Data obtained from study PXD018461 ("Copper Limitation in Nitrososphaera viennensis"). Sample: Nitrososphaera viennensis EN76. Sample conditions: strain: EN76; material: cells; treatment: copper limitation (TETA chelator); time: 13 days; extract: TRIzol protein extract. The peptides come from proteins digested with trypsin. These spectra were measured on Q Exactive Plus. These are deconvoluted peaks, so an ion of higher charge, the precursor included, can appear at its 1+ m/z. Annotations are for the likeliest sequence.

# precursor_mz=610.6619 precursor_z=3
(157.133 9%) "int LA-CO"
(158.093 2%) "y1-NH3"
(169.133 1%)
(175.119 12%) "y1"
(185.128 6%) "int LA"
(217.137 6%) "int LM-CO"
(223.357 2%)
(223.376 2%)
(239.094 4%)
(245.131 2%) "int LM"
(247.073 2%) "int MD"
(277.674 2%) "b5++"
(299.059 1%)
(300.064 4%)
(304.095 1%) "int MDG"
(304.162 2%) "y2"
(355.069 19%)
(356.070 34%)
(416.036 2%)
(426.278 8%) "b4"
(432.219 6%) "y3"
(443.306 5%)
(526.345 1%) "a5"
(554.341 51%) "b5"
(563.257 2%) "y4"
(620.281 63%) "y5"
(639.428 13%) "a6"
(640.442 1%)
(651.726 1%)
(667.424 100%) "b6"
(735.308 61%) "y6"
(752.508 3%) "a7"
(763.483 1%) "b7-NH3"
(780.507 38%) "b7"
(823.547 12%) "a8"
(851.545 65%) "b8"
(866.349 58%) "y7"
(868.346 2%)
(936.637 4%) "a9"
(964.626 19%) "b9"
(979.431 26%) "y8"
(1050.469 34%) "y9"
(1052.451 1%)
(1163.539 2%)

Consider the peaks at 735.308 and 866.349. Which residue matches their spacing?
The separation is 131.041, consistent with methionine (M) at residue mass 131.040.

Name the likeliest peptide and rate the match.
RVVAQLLALMDGMQER (confident)